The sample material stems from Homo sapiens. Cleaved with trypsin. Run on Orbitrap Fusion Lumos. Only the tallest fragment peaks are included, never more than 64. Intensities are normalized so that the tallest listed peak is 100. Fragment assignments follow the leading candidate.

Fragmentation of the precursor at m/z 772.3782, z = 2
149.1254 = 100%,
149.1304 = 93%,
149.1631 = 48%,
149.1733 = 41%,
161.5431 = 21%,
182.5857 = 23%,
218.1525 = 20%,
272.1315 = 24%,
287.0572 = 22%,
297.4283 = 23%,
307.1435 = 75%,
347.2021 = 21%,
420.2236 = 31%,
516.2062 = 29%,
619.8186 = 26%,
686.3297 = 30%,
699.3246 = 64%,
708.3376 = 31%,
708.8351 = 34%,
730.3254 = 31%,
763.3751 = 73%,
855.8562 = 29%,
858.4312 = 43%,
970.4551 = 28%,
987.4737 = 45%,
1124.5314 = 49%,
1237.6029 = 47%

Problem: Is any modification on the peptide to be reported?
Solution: Yes, this peptide has carbamidomethylation on C11.

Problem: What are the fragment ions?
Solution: y2 307.1435, y3 420.2236, y5 686.3297, b2 272.1315, b4 516.2062, b6 730.3254, b7 858.4312, b8 987.4737, b9 1124.5314, b10 1237.6029, b11^2+ 699.3246, b8-NH3 970.4551, prec-H2O^2+ 763.3751

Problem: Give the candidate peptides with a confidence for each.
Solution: RDDETIKEHLC[Carbamidomethyl]K [secure, 99%]

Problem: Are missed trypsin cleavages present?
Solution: The count is 2, after R1 and K7.